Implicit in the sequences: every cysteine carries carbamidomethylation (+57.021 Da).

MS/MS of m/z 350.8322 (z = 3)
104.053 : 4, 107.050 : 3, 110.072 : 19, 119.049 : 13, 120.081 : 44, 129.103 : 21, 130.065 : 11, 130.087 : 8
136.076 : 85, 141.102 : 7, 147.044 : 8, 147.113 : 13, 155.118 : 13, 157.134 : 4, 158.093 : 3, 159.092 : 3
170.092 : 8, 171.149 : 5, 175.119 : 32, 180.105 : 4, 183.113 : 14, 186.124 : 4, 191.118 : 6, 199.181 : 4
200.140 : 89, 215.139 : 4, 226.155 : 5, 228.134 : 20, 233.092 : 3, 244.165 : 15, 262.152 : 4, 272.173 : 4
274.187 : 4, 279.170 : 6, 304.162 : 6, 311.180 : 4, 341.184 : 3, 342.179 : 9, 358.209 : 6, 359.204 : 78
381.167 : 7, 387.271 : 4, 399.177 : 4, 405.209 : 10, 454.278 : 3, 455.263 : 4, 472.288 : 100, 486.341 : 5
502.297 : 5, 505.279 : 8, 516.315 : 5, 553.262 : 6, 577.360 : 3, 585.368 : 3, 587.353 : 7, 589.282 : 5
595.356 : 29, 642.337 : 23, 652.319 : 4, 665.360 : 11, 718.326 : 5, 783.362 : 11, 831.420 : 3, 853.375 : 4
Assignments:
  147.113 y1
  244.165 y2
  358.209 y3
  505.279 y4
  642.337 y5
  129.103 y1-H2O
  130.087 y1-NH3
  226.155 y2-H2O
  341.184 y3-NH3
  399.177 HFN internal
  104.053 imm M
  110.072 imm H
  120.081 imm F
  136.076 imm Y
Assignment: YNMHFNPK
Est. probability: 99%
PTMs: none
Precursor error: -0.5 ppm
Intensity explained: 30%
Source protein: Heat shock protein, mitochondrial, putative (Tb11.02.0250, Q386P5)
Location: 678-685
Observed mass: 1049.475 Da
Residues whose order the peaks leave open: Y1-M3

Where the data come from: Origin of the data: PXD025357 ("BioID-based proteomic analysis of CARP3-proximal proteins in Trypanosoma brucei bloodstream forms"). The origin of the sample is Trypanosoma brucei. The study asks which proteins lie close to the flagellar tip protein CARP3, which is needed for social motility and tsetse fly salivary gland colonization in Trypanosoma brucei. Experimental condition: material: cells; time: bloodstream form. The protease here was trypsin. The instrument used was Q Exactive. Fragment m/z values are singly charged equivalents where a charge could be assigned, and as recorded otherwise.